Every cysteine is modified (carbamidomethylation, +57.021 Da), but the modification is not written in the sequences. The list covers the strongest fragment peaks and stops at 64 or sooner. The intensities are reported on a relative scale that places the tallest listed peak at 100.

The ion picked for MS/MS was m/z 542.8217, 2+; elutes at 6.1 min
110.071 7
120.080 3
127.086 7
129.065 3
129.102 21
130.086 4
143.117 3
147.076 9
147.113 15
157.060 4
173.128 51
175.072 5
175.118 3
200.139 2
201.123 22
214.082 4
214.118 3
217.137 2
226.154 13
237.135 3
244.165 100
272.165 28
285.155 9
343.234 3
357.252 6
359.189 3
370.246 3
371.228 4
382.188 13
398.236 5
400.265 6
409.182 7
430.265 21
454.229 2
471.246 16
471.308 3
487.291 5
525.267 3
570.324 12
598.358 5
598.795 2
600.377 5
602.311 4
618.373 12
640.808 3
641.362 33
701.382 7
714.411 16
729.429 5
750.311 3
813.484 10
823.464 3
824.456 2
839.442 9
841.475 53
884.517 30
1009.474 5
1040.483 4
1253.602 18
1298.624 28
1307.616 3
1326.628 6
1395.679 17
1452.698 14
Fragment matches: 147.113 y1, 244.165 y2, 359.189 y3, 487.291 y4, 600.377 y5, 714.411 y6, 813.484 y7, 884.517 y8, 201.123 b2, 371.228 b4, 598.358 b6, 841.475 b8, 129.102 y1-H2O, 130.086 y1-NH3, 226.154 y2-H2O, 398.236 y7-H2O++, 823.464 b8-H2O, 824.456 b8-NH3, 173.128 a2, 343.234 a4, 214.118 int VN, 285.155 int AVN
Possible sequences:
  SIAVNIKDPK, very strong
Mods: none
Theoretical neutral mass: 1083.6288 Da
Backbone bonds with an ion: 8 of 9
Precursor neutral mass: 1083.629 Da

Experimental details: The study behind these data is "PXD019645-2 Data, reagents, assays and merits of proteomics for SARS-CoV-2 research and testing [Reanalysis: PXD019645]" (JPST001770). Protein cleavage by trypsin. Spectra from Orbitrap Fusion Lumos.